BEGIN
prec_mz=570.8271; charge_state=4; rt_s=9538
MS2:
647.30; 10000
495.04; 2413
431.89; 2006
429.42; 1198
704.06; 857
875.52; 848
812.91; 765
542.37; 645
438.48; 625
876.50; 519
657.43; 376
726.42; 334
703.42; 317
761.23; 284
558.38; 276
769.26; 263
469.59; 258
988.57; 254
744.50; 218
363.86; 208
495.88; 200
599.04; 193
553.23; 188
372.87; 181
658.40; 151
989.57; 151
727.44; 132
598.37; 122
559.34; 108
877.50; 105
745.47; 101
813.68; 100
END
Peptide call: [+229.1629]-QEAVSMIPPLLLNVRPHH, probability 90%
Mods: a TMT 6/10/11-plex tag on the N-terminus
Elemental formula: C100[13C]4H171N28[15N]O26S
Mass error: +0.8 ppm
Matched intensity: 82%
Backbone bonds with an ion: 5 of 17
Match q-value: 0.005
Peptide ends: one end was not made by the enzyme
Assigned peaks: {"b6-H2O++": 429.42, "y11+++": 431.89, "b7++": 495.04, "y14+++": 542.37, "b3+": 558.38, "b3+ isotope": 559.34, "y11++": 647.30, "b4+": 657.43, "b4+ isotope": 658.40, "b5-H2O+": 726.42, "b5-H2O+ isotope": 727.44, "b5+": 744.50, "b5+ isotope": 745.47, "y13++": 769.26, "b6+": 875.52, "b6+ isotope": 876.50, "b7+": 988.57, "b7+ isotope": 989.57}

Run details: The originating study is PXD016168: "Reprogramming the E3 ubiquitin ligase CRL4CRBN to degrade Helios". Sample source (organism): Homo sapiens. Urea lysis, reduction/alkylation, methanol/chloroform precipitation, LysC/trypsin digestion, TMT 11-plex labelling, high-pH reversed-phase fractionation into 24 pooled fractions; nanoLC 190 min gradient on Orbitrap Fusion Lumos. Sample conditions: run type: fraction series; strain: Jurkat; material: cells; health: T-cell acute lymphoblastic leukemia cell line; time: 4 hours; tmt channels: vehicle (DMSO) x3, ALV1 1 µM, ALV2 1 µM; fraction: 23. For digestion, trypsin was used. Fragmentation: CID; instrument: Orbitrap Fusion Lumos. Low-resolution MS/MS; allow 0.5 m/z on fragment masses.